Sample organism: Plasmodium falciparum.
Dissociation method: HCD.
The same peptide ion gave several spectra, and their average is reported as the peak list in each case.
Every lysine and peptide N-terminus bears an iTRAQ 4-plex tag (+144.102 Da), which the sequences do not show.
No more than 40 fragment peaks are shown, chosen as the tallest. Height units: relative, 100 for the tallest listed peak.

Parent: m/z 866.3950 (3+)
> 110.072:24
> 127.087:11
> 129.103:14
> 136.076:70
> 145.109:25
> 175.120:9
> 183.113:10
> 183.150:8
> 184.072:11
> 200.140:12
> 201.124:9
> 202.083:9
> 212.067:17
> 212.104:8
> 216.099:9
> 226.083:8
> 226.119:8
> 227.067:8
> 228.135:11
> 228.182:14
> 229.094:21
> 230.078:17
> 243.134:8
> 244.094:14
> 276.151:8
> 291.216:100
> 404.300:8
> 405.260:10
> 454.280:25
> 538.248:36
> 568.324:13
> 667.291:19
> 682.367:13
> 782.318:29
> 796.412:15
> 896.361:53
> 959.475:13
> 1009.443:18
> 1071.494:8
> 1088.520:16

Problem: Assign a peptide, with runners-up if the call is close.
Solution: {"MFDEDNLQDGSIEYNNNYK": "99%"}

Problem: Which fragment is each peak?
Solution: 136.08 -> Imm-Y; 145.11 -> whole tag; 183.11 -> int(SI-H2O); 200.14 -> int(NL-CO); 201.12 -> int(SI); 202.08 -> int(DN-CO); 216.10 -> int(QD-CO); 228.14 -> int(NL); 229.09 -> int(NN); 230.08 -> int(DN); 243.13 -> int(IE); 244.09 -> int(QD); 276.15 -> b(1); 291.22 -> y(1); 454.28 -> y(2); 538.25 -> b(3); 568.32 -> y(3); 667.29 -> b(4); 682.37 -> y(4); 782.32 -> b(5); 796.41 -> y(5); 896.36 -> b(6); 959.48 -> y(6); 1009.44 -> b(7); 1071.49 -> y(7)-NH3; 1088.52 -> y(7)

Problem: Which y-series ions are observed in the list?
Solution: y1, y2, y3, y4, y5, y6 and y7.

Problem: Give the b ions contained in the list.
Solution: b1, b3, b4, b5, b6 and b7.

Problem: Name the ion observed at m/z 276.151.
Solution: Ion: b(1). m/z: 276.151. Corresponds to the first residue (M), charge 1+.